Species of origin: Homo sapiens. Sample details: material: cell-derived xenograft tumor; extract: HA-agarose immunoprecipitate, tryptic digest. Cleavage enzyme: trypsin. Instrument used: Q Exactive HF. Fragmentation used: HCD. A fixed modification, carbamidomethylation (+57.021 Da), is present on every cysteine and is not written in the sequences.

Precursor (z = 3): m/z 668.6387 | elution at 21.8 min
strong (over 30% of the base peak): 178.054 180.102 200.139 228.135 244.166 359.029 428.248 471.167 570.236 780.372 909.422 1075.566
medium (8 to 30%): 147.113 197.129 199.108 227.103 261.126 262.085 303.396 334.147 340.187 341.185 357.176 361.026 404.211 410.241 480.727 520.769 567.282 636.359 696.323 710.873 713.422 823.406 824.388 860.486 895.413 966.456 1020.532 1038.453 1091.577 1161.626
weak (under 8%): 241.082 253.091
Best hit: DHAM(+15.99)VPLEEAAQEYQEK (prob. 99%)
PTMs: oxidation on M4
Molecular formula: C85H130N22O32S
Monoisotopic mass: 2002.8942 Da
Mass error: +0.0 ppm
Share of listed intensity explained: 36%
Bond coverage: 13 of 16
From protein: E3 ubiquitin-protein ligase TRIM21 (TRIM21, P19474)
Neutral mass: 2002.894 Da
Fragment assignments:
  147.113 y1 +K
  404.211 y3 +QE
  567.282 y4 +Y
  696.323 y5 +E
  824.388 y6 +Q
  895.413 y7 +A
  966.456 y8 +A
  253.091 b2 +DH
  471.167 b4 +AM(+15.99)
  570.236 b5 +V
  334.147 b6^2 +P
  780.372 b7 +L
  909.422 b8 +E
  1038.453 b9 +E
  340.187 int(PLE)